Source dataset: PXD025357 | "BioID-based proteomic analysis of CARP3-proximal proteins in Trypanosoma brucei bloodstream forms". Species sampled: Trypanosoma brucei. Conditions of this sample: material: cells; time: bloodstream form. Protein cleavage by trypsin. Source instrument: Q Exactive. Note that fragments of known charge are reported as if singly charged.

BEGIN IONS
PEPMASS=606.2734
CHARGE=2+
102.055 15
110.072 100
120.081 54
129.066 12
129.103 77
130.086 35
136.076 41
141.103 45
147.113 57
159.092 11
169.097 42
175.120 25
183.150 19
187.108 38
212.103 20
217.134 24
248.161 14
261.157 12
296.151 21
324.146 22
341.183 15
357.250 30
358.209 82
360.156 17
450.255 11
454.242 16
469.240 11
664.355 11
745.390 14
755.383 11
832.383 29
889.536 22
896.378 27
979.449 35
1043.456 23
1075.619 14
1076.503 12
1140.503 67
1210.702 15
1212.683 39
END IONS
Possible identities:
- APFDM(ox)FEPNK (prob. 0.99)
Mods: oxidation on M5
Formula: C55H78N12O17S
Theoretical neutral mass: 1210.5329 Da
Precursor error: -0.5 ppm
Bond coverage: 6 of 9
Protein: Heat shock protein 83 (HSP83, P12861)
Organism: Trypanosoma brucei
Measured neutral mass: 1210.532 Da
Interpreted peaks:
ion	m/z
imm. E	102.055
imm. F	120.081
y1-H2O+	129.103
y1-NH3+	130.086
a2+	141.103
y1+	147.113
b2+	169.097
y2+	261.157
y3-NH3+	341.183
y3+	358.209
PFD internal	360.156
y4-H2O+	469.240
y7-CH4SO+	832.383
y7+	896.378
y8-CH4SO+	979.449
y8+	1043.456
y9-CH4SO+	1076.503
y9+	1140.503